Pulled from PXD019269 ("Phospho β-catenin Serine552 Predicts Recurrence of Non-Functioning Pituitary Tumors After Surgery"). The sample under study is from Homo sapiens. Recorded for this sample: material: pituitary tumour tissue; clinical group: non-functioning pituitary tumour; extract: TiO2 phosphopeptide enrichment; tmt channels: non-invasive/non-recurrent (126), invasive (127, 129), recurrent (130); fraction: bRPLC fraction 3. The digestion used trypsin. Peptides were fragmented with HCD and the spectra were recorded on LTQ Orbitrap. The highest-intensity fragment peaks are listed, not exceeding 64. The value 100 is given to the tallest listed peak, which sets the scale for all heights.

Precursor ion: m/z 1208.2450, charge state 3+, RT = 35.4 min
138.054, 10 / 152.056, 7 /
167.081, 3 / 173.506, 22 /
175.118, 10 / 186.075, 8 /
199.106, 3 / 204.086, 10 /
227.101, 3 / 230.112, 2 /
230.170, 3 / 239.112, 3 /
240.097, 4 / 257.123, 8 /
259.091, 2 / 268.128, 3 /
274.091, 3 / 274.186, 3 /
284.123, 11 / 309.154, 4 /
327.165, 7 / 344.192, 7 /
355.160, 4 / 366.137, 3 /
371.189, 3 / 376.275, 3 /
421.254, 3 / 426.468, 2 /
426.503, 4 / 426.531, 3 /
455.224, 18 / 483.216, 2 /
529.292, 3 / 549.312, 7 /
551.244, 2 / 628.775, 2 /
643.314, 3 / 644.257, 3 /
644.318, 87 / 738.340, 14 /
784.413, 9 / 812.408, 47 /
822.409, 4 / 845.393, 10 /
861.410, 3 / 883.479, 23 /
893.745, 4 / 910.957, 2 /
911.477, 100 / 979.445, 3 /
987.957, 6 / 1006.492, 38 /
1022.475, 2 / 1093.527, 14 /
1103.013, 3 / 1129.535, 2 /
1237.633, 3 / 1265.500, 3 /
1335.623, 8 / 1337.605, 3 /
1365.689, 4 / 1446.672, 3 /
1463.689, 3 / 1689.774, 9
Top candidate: (+229.16)-GGQGDPAVPTQQPADPSTPEQQNSPSGSEQFVR
How sure: 99%
Modified residues: a TMT 6/10/11-plex tag on the N-terminus; Precursor error: -0.1 ppm; Explained intensity: 75%; Bond coverage: 18 of 32; Protein match: Zinc finger protein 185 (ZNF185, O15231); Location: 496-528; Protein's organism: Homo sapiens; Measured neutral mass: 3621.713 Da; Order taken from the database: G1-G4, P6-A7, P9-Q11, P13-D15, P16-T18, P19-E20, Q22-N23, G27-E29
Ions assigned:
mz,ion
175.118,y1
199.106,internal-PT
227.101,internal-PE
230.112,internal-TQ
230.170,intact tag
257.123,internal-QQ
274.186,y2
284.123,internal-DPA
309.154,internal-PTQ-H2O
327.165,internal-PTQ
355.160,internal-PEQ
421.254,y3
455.224,y8(2+)
483.216,internal-PEQQ
529.292,b4
549.312,y4
644.318,b5
784.413,a7
812.408,b7
822.409,y7
845.393,y15(2+)
883.479,a8
911.477,b8
979.445,y18-NH3(2+)
987.957,y18(2+)
1006.492,y9
1093.527,y10
1237.633,b11
1335.623,y12
1365.689,b12
1463.689,y13
1689.774,y15